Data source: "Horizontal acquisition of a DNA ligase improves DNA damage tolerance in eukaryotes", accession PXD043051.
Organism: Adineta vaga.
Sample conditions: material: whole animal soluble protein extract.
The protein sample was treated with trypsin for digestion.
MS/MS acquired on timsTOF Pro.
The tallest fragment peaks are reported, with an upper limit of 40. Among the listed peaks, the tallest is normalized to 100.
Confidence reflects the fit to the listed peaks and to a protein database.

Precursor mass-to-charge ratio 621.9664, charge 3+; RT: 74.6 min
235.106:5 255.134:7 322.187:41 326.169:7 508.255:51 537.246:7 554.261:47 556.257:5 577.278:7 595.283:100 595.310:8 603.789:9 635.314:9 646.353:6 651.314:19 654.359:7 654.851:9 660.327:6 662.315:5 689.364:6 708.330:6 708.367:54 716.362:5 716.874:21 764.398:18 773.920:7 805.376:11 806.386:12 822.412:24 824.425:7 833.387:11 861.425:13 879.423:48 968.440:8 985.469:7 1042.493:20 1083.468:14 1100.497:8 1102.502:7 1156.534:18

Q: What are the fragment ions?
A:
y2 +FR	322.187
y4 +AD	508.255
y5 +S	595.283
y6 +L	708.367
y7 +N	822.412
y8 +Y	985.469
y9 +D	1100.497
b4	554.261
b5 +P	651.314
b6 +L	764.398
b7 +D	879.423
b8 +Y	1042.493
b9 +N	1156.534
b10^2 +L	635.314
y5-H2O	577.278
y7-NH3	805.376
y8-NH3	968.440
y9-NH3	1083.468
b7-H2O	861.425
int DPL	326.169
int PLDYNL	716.362

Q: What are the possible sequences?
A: KYFDPLDYNLSADFR
Assignment confidence: 99%
Lower-ranked matches: none close

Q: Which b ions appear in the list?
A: b4, b5, b6, b7, b8, b9 and b10.